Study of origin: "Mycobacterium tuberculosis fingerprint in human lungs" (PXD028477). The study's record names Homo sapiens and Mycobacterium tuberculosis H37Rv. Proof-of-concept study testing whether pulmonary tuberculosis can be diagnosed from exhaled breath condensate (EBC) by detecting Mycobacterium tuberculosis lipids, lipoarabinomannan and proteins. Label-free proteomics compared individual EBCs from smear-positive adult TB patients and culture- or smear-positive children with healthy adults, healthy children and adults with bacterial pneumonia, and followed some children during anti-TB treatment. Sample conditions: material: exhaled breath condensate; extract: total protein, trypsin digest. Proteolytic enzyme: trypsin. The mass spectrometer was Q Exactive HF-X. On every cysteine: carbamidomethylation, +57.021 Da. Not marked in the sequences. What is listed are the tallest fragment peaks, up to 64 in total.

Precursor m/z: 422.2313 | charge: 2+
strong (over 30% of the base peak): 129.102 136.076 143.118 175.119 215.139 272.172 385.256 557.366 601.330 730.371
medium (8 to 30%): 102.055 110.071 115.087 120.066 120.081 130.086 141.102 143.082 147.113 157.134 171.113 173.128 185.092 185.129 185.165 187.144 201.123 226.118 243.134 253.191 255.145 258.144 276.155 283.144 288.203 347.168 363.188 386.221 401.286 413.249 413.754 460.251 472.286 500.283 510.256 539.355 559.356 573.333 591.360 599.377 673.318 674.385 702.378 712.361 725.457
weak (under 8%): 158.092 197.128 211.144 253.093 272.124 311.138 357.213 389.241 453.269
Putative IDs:
* IETDIPR 0.99
Modified residues: none | Intensity explained: 36% | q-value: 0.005 | Precursor neutral mass: 842.448 Da | Residues whose order the peaks leave open: none
Matched peaks:
  102.055 immonium E
  158.092 y1-NH3
  175.119 y1
  215.139 a2
  243.134 b2
  255.145 y2-NH3
  272.172 y2
  385.256 y3
  500.283 y4
  601.330 y5
  712.361 y6-H2O
  730.371 y6